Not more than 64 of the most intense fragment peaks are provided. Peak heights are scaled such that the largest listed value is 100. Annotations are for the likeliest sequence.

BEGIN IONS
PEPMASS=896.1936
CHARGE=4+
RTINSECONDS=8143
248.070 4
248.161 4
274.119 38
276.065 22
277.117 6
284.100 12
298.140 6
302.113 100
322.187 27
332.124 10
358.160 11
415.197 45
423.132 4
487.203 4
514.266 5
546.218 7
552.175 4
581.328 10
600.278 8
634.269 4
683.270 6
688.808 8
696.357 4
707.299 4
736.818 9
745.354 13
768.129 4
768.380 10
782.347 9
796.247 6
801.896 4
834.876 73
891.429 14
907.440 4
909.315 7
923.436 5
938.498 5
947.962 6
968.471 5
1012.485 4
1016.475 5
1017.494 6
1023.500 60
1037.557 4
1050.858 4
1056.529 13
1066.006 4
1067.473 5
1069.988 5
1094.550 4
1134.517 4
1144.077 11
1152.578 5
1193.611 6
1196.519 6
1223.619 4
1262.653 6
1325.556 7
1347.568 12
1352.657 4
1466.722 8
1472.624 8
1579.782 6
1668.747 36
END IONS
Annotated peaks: 248.161 y2 | 581.328 y5 | 696.357 y6 | 938.498 y8 | 1037.557 y9 | 1152.578 y10 | 1223.619 y11 | 1352.657 y12 | 1466.722 y13 | 1579.782 y14 | 1144.077 y21^2 | 1193.611 y22^2 | 1023.500 y28^3 | 1056.529 y29^3 | 302.113 b2 | 415.197 b3 | 514.266 b4 | 1196.519 b10 | 284.100 b2-H2O | 274.119 a2 | 546.218 internal-PADFD
Proposed peptide: DWIVPADFDHVGAEVTHLINEADVNKDGYLTK
Estimated confidence: probable
Other candidates: none
Chemical formula: C161H241N41O52; Monoisotopic mass: 3580.7474 Da; Precursor error: -0.6 ppm; Bond coverage: 15 of 31; Source protein: Reticulocalbin-3 (NEMVEDRAFT_v1g174458, A7SUH8); Protein's organism: Nematostella vectensis; Observed mass: 3580.745 Da; Residues the ladder does not order: D1-W2, P5-H10, G12-L18, N25-K26, G28-L30, T31-K32

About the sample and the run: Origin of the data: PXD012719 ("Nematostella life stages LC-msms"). Material from Nematostella vectensis was analysed. Digestion of the proteins employed trypsin. Tandem mass spectra were obtained on Q Exactive by means of HCD fragmentation.